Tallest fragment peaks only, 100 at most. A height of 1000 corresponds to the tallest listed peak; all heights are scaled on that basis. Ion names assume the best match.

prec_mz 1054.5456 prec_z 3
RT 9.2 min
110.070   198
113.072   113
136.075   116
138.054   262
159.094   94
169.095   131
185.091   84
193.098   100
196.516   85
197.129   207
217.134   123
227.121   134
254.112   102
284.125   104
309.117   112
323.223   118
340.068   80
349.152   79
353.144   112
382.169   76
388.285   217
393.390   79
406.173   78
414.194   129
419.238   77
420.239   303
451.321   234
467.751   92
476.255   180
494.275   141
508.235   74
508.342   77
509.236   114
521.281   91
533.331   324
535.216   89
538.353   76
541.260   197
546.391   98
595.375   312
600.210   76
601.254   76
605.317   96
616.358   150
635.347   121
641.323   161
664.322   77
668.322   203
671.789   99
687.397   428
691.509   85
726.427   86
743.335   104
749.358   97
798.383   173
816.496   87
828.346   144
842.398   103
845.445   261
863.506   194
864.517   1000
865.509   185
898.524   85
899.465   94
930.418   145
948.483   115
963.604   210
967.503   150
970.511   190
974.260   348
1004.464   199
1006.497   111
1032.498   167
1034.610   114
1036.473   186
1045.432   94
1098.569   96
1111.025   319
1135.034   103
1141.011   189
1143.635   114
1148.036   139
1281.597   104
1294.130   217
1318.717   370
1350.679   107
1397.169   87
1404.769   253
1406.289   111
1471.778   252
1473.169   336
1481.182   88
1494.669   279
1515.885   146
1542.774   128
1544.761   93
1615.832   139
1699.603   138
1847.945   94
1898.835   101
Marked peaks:
451.321: y1+
508.342: y2+
595.375: y3+
864.517: y6+
1034.610: y8+
1404.769: y12+
420.239: b1+
533.331: b2+
687.397: b4+
970.511: b7+
1098.569: b9+
1542.774: b13+
284.125: internal-GPE
509.236: internal-PGPEGA
541.260: internal-PADSAV
Rank 1: [+304.2071]-DLPGPEGAGPFEASQPADSAVPATSGK[+304.2071]
Confidence: good
Alternative assignments: -
Modified residues: a TMTpro tag on the N-terminus and a TMTpro tag on K27; Formula: C126[13C]14H219N31[15N]4O47; Calculated monoisotopic mass: 3160.6174 Da; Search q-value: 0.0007; Source protein: Microtubule-associated protein 1A (MAP1A, P78559); Residues whose order the peaks leave open: P3-G4, P5-G7, A8-G9, P10-A13, S14-Q15, P16-S19, A20-V21, P22-T24

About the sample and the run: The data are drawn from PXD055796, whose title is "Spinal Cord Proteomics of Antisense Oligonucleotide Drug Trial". Sample organism: Homo sapiens. Experimental condition: run type: fraction series; material: spinal cord tissue; extract: high-pH reversed-phase peptide fraction; fraction: 60. The digest was prepared with trypsin. Spectra were recorded on Orbitrap Astral using HCD fragmentation.